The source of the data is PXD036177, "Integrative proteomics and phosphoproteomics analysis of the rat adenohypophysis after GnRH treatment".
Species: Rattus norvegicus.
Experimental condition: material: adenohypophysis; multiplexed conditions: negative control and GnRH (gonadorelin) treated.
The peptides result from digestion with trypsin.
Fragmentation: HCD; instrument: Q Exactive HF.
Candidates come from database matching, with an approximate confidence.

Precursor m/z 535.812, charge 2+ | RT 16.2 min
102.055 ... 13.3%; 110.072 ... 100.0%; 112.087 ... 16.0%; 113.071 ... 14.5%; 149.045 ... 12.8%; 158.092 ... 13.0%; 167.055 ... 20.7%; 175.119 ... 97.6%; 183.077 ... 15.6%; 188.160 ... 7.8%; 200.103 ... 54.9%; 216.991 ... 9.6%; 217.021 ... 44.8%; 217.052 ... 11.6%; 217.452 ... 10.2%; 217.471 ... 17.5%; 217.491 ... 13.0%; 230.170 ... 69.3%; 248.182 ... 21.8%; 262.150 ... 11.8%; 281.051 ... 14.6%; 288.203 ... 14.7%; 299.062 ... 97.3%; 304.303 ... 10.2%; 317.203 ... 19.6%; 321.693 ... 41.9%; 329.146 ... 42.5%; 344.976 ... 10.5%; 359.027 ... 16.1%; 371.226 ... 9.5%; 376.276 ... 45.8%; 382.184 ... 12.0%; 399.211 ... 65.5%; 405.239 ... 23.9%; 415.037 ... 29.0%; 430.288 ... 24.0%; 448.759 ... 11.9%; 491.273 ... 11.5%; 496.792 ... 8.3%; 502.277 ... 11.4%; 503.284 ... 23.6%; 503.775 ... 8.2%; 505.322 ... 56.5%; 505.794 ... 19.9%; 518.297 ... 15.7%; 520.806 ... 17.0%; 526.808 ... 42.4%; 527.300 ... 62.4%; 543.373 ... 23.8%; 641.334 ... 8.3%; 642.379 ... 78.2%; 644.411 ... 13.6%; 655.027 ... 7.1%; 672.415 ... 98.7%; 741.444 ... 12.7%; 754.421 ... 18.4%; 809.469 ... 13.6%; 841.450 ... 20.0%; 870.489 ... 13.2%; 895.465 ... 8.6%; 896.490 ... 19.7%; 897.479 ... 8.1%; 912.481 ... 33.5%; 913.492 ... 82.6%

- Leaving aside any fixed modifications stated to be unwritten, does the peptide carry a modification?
  Yes. Modification(s): a TMT 6/10/11-plex tag on the N-terminus.

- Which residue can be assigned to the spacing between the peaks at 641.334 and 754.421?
  The interval measures 113.087 and matches leucine or isoleucine (L/I), residue mass 113.084.

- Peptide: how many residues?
  7 residues long.

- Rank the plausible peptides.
  [TMT6plex]-SLLEHSR, high, 99%

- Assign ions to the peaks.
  {"y1": 175.119, "y2": 262.150, "y3": 399.211, "y5": 641.334, "y6": 754.421, "b1": 317.203, "b2": 430.288, "b3": 543.373, "b4": 672.415, "b5": 809.469, "b5^2+": 405.239, "b6^2+": 448.759, "y1-NH3": 158.092, "y3-NH3": 382.184, "precursor-H2O^2+": 526.808, "precursor-NH3^2+": 527.300, "Imm-E": 102.055, "Imm-H": 110.072, "Imm-R-NH3": 112.087, "tag ion": 230.170}

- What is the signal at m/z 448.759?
  The identity of the m/z 448.759 peak is b6^2+: the first 6 residues (SLLEHS), charge 2+.